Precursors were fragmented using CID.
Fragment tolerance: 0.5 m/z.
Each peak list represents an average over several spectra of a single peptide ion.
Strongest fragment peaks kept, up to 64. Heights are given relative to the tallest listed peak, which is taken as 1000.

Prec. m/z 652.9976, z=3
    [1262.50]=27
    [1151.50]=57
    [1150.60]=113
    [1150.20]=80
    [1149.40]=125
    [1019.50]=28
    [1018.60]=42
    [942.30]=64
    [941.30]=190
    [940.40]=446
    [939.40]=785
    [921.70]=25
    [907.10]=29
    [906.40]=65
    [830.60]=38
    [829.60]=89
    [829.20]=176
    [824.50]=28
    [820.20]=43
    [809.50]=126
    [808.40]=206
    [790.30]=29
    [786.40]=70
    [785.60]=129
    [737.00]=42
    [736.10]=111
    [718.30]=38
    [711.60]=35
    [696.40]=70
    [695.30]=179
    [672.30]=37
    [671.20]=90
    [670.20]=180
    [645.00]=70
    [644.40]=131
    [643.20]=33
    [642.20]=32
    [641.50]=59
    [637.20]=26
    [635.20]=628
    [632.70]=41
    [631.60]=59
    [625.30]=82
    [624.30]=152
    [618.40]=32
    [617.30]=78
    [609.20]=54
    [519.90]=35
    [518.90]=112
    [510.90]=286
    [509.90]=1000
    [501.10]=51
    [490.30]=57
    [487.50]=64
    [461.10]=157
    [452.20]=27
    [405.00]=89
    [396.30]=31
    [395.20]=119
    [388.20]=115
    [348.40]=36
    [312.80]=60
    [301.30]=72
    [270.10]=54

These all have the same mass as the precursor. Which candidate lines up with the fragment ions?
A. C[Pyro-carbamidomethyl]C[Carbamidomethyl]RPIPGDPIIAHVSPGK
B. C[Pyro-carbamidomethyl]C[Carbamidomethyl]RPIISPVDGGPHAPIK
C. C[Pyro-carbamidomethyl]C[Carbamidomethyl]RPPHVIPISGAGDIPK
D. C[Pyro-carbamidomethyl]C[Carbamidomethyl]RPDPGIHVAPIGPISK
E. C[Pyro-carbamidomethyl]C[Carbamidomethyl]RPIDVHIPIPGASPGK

The answer is A. Tally of matched b and y ions: 26 for A, 5 for B, 3 for C, 9 for D and 9 for E.

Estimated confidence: 99%
Peak labels:
| m/z | ion |
|---|---|
| 312.80 | y_6++ |
| 388.20 | y_4+ |
| 405.00 | y_8++ |
| 461.10 | y_9++ or b_8-H2O++ |
| 509.90 | y_10++ |
| 518.90 | b_9++ |
| 624.30 | y_6+ |
| 625.30 | y_6+ isotope |
| 635.20 | y_13-H2O++ |
| 642.20 | a_5+ |
| 644.40 | y_13++ |
| 670.20 | b_5+ |
| 671.20 | b_5+ isotope |
| 695.30 | y_7+ |
| 696.40 | y_7+ isotope |
| 736.10 | b_13++ |
| 785.60 | b_14++ |
| 790.30 | y_8-H2O+ |
| 808.40 | y_8+ |
| 809.50 | y_8+ isotope |
| 829.20 | b_15++ |
| 939.40 | b_8+ |
| 940.40 | b_8+ isotope |
| 1018.60 | y_10+ |
| 1019.50 | y_10+ isotope |
| 1149.40 | b_10+ |
| 1262.50 | b_11+ |